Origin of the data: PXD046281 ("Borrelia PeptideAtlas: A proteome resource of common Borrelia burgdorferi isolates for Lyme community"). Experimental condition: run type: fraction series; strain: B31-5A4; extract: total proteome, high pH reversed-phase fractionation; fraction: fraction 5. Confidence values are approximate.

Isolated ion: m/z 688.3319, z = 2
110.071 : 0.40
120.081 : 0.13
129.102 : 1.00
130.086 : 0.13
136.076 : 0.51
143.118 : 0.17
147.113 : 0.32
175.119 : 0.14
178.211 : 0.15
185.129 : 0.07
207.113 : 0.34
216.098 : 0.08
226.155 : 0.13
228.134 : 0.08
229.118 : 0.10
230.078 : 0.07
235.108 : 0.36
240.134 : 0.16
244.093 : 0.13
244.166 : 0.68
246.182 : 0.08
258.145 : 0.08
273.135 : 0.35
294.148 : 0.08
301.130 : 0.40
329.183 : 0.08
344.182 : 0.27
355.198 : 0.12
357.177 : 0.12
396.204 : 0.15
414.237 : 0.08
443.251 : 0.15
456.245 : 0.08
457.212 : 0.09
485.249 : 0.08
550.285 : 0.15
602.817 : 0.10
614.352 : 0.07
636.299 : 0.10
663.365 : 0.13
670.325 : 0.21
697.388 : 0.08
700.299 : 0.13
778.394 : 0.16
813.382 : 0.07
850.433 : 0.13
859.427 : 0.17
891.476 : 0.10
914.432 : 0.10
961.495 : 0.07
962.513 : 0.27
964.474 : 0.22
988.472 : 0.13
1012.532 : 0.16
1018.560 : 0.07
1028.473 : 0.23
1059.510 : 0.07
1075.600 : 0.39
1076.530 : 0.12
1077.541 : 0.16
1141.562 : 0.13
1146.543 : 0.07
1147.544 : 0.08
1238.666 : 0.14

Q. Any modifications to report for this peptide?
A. Yes - oxidation on M10.

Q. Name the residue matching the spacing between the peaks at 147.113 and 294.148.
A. Gap of 147.035 observed, consistent with residue mass 147.035 for methionine (M) with oxidation.

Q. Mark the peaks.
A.
mz,ion
147.113,y1
294.148,y2
457.212,y3
700.299,y5
813.382,y6
914.432,y7
1028.473,y8
1141.562,y9
235.108,b2
129.102,y1-18
130.086,y1-17
636.299,y5-64
850.433,y7-64
964.474,y8-64
207.113,a2
329.183,internal-INT
357.177,internal-INE
136.076,imm Y

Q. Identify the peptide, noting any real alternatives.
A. YAINTINEYM(ox)K [99%]

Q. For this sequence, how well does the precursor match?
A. The calculated m/z is 688.3318, so the error is +0.2 ppm.

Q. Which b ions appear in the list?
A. b2.